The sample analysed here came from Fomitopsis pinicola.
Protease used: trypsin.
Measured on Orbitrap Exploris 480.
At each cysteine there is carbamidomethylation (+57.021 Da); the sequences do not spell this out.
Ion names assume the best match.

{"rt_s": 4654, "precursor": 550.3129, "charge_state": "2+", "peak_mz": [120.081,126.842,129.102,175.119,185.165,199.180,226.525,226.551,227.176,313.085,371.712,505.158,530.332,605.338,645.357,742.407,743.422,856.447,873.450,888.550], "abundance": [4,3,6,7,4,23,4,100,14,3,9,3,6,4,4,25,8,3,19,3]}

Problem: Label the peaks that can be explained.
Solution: y6 at 742.41 | a2 at 199.18 | y7 at 873.45 | b2 at 227.18 | y6^2 at 371.71 | y1 at 175.12 | y4 at 530.33 | y5 at 645.36

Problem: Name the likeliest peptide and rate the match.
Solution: LIMPDLLER
Match probability: 99%

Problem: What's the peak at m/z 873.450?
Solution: m/z 873.450 is due to y7, that is, the last 7 residues (MPDLLER), charge 1+.

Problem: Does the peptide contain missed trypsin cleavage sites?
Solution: Missed sites: 0.

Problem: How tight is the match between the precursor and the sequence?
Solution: The theoretical value, m/z 550.3126, yields a relative error of +0.5 ppm.